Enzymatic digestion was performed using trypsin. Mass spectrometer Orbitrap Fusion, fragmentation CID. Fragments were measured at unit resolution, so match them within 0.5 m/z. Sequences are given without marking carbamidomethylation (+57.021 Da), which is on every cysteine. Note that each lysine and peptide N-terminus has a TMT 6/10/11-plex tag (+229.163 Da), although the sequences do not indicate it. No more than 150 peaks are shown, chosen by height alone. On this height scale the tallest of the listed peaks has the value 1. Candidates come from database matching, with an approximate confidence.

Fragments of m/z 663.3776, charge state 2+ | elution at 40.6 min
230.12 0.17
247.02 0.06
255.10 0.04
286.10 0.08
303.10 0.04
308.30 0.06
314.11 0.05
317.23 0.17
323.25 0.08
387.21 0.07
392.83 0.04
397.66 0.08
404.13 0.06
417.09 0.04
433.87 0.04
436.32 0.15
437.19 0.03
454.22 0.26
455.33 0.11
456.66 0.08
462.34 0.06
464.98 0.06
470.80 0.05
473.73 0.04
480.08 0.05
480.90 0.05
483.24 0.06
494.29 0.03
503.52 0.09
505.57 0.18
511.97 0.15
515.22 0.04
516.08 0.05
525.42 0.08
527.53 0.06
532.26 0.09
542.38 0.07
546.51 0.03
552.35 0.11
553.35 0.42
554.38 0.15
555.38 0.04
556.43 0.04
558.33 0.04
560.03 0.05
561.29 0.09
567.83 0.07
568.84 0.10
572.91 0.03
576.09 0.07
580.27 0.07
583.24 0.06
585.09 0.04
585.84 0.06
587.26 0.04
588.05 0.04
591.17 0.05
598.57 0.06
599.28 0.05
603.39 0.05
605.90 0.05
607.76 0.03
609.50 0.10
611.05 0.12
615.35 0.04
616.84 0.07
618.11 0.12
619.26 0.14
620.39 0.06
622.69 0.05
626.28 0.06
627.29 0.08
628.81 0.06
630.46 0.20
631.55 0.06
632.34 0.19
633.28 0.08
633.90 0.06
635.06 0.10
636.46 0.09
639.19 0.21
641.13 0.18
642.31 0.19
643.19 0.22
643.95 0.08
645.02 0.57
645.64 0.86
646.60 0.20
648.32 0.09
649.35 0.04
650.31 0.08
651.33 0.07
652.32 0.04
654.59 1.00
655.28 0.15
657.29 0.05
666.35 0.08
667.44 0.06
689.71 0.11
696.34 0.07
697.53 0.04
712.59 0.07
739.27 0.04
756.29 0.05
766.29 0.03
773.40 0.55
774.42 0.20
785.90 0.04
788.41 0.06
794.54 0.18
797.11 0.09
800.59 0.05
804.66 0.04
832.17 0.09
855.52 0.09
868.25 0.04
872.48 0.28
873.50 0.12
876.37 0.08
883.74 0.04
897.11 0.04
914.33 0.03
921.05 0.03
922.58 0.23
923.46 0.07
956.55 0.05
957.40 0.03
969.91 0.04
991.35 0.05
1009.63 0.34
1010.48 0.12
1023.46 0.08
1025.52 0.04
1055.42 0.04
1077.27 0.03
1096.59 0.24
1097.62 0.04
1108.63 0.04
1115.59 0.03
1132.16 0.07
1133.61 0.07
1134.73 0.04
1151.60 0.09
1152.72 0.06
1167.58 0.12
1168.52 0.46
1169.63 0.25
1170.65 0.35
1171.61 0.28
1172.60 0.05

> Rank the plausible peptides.
SHVLQQTQR (prob. 99%)

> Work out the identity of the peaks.
precursor-H2O^2+ (654.59); y6 (773.40); b3 (553.35); y8 (1009.63); y7 (872.48); b2 (454.22); b6 (922.58); y6 isotope (774.42); y5-H2O (642.31); b5 (794.54); b1 (317.23); b2-H2O (436.32); b3 isotope (554.38); y7 isotope (873.50); y8 isotope (1010.48); b2 isotope (455.33); b8 (1151.60); b4-H2O (648.32); y4 (532.26); y7-NH3 (855.52); b4 (666.35); b7 (1023.46); a3 (525.42); b6 isotope (923.46); b8-H2O (1133.61); b8 isotope (1152.72); b8-H2O isotope (1134.73); y2 (303.10); b4-H2O isotope (649.35); b2-H2O isotope (437.19)

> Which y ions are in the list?
y2, y4, y6, y7 and y8.

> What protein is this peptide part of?
Hamartin (TSC1, Q92574), residues 893 to 901.